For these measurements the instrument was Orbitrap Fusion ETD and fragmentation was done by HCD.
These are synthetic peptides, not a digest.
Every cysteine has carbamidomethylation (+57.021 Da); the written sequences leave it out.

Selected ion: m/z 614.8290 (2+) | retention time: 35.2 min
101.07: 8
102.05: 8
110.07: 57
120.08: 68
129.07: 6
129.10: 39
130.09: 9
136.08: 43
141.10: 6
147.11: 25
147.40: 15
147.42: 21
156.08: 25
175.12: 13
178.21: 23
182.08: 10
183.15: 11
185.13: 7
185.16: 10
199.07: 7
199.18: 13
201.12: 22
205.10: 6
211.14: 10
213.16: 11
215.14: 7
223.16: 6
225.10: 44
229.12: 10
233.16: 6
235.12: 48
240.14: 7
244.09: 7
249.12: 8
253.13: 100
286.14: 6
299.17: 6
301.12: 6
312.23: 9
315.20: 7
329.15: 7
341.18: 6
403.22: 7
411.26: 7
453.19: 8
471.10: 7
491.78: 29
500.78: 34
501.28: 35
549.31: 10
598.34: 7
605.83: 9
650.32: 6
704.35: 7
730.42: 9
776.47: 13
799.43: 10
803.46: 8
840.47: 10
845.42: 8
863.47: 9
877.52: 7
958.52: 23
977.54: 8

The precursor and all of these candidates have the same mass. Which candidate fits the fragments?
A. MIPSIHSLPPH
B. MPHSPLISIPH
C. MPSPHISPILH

Choose B, MPHSPLISIPH. Totals of matched b and y ions: 3 for A, 6 for B and 3 for C.

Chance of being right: 99%
Marked peaks: y1 (156.08), y2 (253.13), y7 (776.47), y9++ (500.78), y10++ (549.31), b4 (453.19), y2-H2O (235.12), y9-H2O++ (491.78), b9-H2O (958.52), precursor-H2O++ (605.83), internal SPLI (411.26), imm H (110.07), y9++ 13C (501.28)